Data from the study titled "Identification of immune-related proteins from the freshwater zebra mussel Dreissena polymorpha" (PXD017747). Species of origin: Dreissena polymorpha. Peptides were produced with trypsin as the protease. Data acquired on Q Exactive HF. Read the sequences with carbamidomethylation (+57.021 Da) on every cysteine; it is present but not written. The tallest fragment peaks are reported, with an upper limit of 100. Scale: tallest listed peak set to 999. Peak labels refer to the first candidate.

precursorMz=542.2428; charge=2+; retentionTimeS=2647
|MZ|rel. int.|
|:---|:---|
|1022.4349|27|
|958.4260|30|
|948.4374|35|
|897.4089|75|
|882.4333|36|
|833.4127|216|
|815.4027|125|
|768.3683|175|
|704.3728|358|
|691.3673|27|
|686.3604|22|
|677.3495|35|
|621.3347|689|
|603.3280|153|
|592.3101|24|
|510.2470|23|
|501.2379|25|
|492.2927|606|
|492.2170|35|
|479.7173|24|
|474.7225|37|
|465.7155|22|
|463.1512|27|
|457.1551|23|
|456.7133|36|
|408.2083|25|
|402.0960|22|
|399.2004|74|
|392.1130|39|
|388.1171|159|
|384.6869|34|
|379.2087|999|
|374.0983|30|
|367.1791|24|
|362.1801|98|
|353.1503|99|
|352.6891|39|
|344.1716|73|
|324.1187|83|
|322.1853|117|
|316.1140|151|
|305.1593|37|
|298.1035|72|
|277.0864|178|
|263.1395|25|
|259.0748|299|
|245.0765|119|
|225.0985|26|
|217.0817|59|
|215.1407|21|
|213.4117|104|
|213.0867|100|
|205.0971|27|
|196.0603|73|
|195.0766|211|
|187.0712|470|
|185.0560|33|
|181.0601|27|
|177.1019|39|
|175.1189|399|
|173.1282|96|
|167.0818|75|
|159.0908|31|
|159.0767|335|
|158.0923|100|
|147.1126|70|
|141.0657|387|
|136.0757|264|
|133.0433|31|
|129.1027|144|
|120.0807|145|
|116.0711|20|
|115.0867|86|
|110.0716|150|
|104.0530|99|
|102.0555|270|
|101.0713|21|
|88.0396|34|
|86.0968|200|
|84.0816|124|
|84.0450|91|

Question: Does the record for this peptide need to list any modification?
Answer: Modified: yes (oxidation on M4).

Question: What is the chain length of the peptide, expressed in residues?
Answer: Its length is 9 residues.

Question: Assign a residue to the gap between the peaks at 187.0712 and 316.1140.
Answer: A gap of 129.0428 fits glutamate (E), residue mass 129.0426.

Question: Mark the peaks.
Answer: [(175.12, "y1 +R"), (322.19, "y2 +F"), (379.21, "y3 +G"), (492.29, "y4 +L"), (621.33, "y5 +E"), (768.37, "y6 +M[Oxidation]"), (384.69, "y6++"), (897.41, "y7 +E"), (187.07, "b2 +AD"), (316.11, "b3 +E"), (463.15, "b4 +M[Oxidation]"), (158.09, "y1-NH3"), (305.16, "y2-NH3"), (362.18, "y3-NH3"), (603.33, "y5-H2O"), (704.37, "y6-CH4SO"), (352.69, "y6-CH4SO++"), (833.41, "y7-CH4SO"), (948.44, "y8-CH4SO"), (298.10, "b3-H2O"), (159.08, "a2"), (177.10, "int. GF-CO"), (205.10, "int. GF"), (217.08, "int. DE-CO"), (245.08, "int. DE"), (259.07, "int. EM[Oxidation]-H2O"), (277.09, "int. EM[Oxidation]"), (374.10, "int. DEM[Oxidation]-H2O"), (392.11, "int. DEM[Oxidation]"), (84.05, "Imm-E-H2O"), (86.10, "Imm-L/I"), (88.04, "Imm-D"), (102.06, "Imm-E"), (104.05, "Imm-M"), (120.08, "Imm-F")]

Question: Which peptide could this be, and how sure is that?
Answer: ADEM[Oxidation]ELGFR
Estimated confidence: 99%